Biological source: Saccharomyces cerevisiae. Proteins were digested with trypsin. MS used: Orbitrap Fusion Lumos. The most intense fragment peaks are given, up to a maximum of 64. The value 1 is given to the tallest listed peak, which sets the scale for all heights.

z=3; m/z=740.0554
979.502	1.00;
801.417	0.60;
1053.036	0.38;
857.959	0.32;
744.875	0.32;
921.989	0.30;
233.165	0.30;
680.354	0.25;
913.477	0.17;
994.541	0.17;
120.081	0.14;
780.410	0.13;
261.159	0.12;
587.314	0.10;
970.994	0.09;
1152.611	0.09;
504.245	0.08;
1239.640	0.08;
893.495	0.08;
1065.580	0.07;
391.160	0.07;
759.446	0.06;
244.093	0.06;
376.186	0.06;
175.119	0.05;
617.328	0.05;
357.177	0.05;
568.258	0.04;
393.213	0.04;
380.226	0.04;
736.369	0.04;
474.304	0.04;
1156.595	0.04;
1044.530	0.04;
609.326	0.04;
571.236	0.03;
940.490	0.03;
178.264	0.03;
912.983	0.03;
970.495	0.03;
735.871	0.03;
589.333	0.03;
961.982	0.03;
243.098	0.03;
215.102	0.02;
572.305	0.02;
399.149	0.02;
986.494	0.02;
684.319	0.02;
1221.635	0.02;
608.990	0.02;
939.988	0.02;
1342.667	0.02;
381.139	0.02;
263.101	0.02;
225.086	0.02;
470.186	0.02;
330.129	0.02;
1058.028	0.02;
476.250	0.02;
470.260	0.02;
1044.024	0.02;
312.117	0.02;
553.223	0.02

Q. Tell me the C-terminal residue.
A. The residue is arginine (R).

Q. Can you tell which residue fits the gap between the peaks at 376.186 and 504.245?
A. Taking the difference yields 128.059, in agreement with glutamine (Q), residue mass 128.059.

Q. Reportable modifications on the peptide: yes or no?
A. Nope.

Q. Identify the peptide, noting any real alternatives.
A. IFDQLIEWGLEDRELSVR
Match probability: 99%
Alternatives: nothing close

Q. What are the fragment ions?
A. [(120.081, "imm F"), (175.119, "y1"), (233.165, "a2"), (244.093, "DQ internal"), (261.159, "b2"), (263.101, "FD internal"), (357.177, "DQL internal"), (376.186, "b3"), (380.226, "y6++"), (391.160, "FDQ internal"), (470.260, "DQLI internal"), (474.304, "y4"), (476.250, "a4"), (504.245, "b4"), (587.314, "y10++"), (589.333, "a5"), (617.328, "b5"), (680.354, "y11++"), (735.871, "y12-H2O++"), (736.369, "y12-H2O++ isotope"), (744.875, "y12++"), (759.446, "y6"), (801.417, "y13++"), (857.959, "y14++"), (912.983, "y15-H2O++"), (913.477, "y15-NH3++"), (921.989, "y15++"), (970.495, "y16-H2O++"), (970.994, "y16-NH3++"), (979.502, "y16++"), (986.494, "y8-NH3"), (1044.024, "y17-H2O++"), (1044.530, "y17-NH3++"), (1053.036, "y17++"), (1156.595, "y10-NH3"), (1342.667, "y11-NH3")]

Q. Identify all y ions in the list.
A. y1, y4, y6, y10, y11, y12, y13, y14, y15, y16 and y17.

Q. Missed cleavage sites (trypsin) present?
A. Number missed: 1, directly after R13.